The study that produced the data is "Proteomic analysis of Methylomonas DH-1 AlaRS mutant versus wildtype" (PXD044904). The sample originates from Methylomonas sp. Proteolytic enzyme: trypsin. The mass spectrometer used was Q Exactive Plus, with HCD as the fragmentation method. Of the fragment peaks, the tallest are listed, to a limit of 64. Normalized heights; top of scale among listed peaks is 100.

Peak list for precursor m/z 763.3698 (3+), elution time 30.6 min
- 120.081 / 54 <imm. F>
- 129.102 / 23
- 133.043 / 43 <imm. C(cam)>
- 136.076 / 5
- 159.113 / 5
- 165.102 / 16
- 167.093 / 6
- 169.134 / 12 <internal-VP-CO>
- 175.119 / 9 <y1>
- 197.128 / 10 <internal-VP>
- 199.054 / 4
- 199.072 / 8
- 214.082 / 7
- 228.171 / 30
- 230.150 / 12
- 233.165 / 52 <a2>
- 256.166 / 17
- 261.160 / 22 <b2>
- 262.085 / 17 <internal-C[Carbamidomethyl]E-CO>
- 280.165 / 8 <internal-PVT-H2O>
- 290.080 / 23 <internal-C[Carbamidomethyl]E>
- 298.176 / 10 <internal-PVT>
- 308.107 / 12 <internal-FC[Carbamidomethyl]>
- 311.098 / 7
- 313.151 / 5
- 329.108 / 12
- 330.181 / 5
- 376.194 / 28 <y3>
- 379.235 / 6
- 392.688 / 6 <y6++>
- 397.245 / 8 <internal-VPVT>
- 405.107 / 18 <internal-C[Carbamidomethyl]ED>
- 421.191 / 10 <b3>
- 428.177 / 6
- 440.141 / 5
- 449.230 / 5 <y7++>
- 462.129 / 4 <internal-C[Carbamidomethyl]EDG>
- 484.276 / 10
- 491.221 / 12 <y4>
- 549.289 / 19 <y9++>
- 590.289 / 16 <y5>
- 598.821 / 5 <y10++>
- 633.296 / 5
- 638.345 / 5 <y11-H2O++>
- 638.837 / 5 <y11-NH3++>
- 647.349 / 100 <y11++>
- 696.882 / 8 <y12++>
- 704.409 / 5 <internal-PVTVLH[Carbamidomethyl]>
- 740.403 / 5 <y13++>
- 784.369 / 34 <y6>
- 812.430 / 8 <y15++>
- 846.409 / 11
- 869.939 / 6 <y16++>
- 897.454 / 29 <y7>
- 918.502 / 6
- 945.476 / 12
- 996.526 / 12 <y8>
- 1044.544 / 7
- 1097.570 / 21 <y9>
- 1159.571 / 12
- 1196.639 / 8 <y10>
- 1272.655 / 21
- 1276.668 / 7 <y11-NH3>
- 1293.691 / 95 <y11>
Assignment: IFC[Carbamidomethyl]EDGSSVPVTVLH[Carbamidomethyl]VDSNR, probability 90%
Chemical formula: C97H154N28O34S
Calculated mass: 2287.0903 Da
Bonds covered: 16 of 19
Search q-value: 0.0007
Stretches of unproven order: I1-F2, G6-S7, S18-N19